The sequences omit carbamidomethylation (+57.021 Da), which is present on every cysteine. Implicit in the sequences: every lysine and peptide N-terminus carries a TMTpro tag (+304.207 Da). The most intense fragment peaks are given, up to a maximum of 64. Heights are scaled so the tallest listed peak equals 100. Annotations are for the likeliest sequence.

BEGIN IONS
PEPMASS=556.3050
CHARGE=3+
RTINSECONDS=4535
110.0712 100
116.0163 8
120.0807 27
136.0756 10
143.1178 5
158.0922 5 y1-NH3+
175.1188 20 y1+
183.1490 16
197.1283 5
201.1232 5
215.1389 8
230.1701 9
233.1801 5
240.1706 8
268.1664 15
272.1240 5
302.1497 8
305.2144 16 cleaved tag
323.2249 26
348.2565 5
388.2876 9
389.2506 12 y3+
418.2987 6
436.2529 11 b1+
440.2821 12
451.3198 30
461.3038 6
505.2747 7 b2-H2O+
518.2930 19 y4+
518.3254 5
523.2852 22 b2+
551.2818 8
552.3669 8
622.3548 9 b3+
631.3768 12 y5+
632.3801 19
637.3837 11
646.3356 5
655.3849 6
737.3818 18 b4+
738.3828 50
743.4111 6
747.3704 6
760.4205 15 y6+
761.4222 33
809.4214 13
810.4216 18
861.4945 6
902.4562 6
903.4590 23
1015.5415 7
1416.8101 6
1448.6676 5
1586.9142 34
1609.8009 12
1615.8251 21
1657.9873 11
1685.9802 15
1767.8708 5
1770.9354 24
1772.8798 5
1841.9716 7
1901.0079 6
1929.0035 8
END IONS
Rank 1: MSVDAVEIETLR
How sure: high, 99%
Theoretical neutral mass: 1665.8932 Da | Matched intensity: 19% | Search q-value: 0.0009 | Order not shown by the fragments: A5-V6, T10-L11

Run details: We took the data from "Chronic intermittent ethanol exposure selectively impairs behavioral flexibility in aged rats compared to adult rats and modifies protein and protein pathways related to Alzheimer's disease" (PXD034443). The sample was obtained from Rattus norvegicus. Sample conditions: material: hippocampus; time: young adult (8 weeks old at start); tmt mix: ethanol gavage and water gavage rats; fraction: 18. Proteolysis: trypsin. Instrument of acquisition: Q Exactive HF.